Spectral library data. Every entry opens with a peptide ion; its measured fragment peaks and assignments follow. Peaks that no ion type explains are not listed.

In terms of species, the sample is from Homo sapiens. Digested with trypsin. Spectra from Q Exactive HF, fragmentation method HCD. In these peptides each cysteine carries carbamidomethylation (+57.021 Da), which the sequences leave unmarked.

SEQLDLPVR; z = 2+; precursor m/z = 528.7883
175.118|28 [y1]
189.087|52 [a2]
217.082|52 [b2]
371.240|87 [y3]
484.324|100 [y4]
599.351|91 [y5]
712.441|50 [y6]
Match confidence: 99%

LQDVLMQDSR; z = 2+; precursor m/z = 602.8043
175.119|22 [y1]
187.108|8 [internal DV-CO]
214.156|5 [a2]
215.103|5 [internal DV]
216.098|7 [internal QD-CO]
225.124|16 [b2-NH3]
242.150|47 [b2]
244.093|29 [internal QD]
262.151|61 [y2]
328.188|14 [internal DVL]
340.150|6 [b3-NH3]
343.161|13 [internal QDV]
357.176|38 [b3]
377.178|10 [y3]
428.252|12 [a4]
439.220|7 [b4-NH3]
456.241|5 [b4]
459.223|6 [internal DVLM]
505.237|17 [y4]
537.256|11 [y9-H2O++]
636.277|45 [y5]
749.361|71 [y6]
848.429|44 [y7]
963.456|100 [y8]
1074.487|19 [y9-NH3]
Match confidence: 99%

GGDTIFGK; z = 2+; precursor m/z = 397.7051
120.081|52 [imm F]
129.102|47 [y1-H2O]
130.086|21 [y1-NH3]
147.113|34 [y1]
186.124|15 [y2-H2O]
187.108|6 [y2-NH3]
204.134|70 [y2]
230.077|18 [b3]
313.114|11 [b4-H2O]
331.125|6 [b4]
331.678|9 [y6-H2O++]
351.202|100 [y3]
464.287|23 [y4]
565.337|24 [y5]
680.363|17 [y6]
Match confidence: 99%

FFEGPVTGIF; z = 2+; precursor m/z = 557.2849
120.081|100 [imm F]
143.118|17 [internal GI-CO]
155.081|3 [internal GP]
159.077|4 [internal TG]
166.086|78 [y1]
169.134|10 [internal PV-CO]
171.113|4 [internal GI]
197.128|3 [internal PV]
254.150|6 [internal GPV]
258.144|2 [internal VTG]
266.113|2 [internal EGP-H2O]
267.149|17 [a2]
272.160|5 [internal TGI]
277.118|4 [internal FE]
279.171|6 [y2]
280.166|4 [internal PVT-H2O]
284.122|2 [internal EGP]
295.144|8 [b2]
298.176|3 [internal PVT]
334.139|5 [internal FEG]
355.197|12 [internal GPVT]
481.208|7 [b4]
578.262|8 [b5]
817.383|3 [b8-H2O]
835.400|4 [b8]
Match confidence: 98%